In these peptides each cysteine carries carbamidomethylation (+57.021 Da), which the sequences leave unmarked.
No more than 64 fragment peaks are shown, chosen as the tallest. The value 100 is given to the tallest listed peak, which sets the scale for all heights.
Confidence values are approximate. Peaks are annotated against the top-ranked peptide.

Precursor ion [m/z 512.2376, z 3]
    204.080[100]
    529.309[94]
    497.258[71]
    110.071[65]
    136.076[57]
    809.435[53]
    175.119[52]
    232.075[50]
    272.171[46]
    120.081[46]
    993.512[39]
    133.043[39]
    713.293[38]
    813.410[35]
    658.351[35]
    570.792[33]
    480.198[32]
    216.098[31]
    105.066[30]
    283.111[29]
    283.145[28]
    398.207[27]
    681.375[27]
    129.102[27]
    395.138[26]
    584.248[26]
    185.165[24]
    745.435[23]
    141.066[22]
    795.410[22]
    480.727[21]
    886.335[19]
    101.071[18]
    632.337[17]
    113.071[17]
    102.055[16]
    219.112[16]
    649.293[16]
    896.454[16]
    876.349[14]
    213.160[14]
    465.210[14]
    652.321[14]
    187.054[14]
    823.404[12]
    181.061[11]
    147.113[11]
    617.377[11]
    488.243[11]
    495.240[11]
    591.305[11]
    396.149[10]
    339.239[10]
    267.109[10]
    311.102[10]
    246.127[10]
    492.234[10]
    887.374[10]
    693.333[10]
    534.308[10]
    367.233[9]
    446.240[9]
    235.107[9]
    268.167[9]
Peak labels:
a(2) 204.080
y(5) 529.309
y(9)²⁺ 497.258
H immonium 110.071
Y immonium 136.076
y(1) 175.119
b(2) 232.075
F immonium 120.081
y(9) 993.512
a(1) 133.043
y(6) 658.351
y(10)²⁺ 570.792
y(7)²⁺ 398.207
b(3) 395.138
y(7) 795.410
E immonium 102.055
internal PTHEPS 649.293
y(8) 896.454
internal PTHE 465.210
y(11)²⁺ 652.321
internal HE 267.109
internal AY 235.107
Rank 1: CAYFPTHEPSGLR
Match probability: 90%
Not ruled out: none found
Formula: C68H99N19O20S; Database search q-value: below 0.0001; Order not shown by the fragments: C1-A2, P9-L12

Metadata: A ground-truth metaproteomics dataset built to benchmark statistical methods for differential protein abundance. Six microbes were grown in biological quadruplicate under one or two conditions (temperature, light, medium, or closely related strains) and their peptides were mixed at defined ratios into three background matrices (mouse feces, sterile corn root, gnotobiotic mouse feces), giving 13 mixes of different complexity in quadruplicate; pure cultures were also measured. Enzymatic digestion was performed using trypsin. Precursors were fragmented using HCD; instrument: Orbitrap Exploris 480.